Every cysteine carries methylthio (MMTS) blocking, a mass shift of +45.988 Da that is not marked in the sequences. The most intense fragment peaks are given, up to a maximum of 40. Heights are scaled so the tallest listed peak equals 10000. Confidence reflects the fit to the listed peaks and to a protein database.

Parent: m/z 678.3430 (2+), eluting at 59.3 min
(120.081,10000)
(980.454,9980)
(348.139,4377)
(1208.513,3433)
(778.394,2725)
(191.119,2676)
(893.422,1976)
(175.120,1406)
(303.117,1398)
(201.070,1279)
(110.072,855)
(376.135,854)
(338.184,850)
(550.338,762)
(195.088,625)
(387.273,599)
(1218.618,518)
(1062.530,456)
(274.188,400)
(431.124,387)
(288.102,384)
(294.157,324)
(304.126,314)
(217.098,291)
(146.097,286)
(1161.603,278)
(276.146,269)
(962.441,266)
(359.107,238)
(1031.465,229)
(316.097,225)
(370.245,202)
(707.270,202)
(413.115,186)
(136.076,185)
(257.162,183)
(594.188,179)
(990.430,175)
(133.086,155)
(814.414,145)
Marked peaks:
175.12,y1
338.18,y2
814.41,y6
1062.53,y8
1161.60,y9
1218.62,y10
195.09,b2
294.16,b3
276.15,b3-H2O
110.07,imm. H
120.08,imm. F
136.08,imm. Y
Candidates:
1. HGVFTFLTDYR	firm
Mass error: +3.3 ppm
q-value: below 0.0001
Species: Saccharomyces cerevisiae
Observed mass: 1354.671 Da
Residues the ladder does not order: F4-T5, F6-D9

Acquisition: Sampled organism(s): Saccharomyces cerevisiae. Recorded for this sample: material: mitochondria; method: Orbitrap Exploris 480, DDA positive mode. Peptides were generated by digestion with trypsin.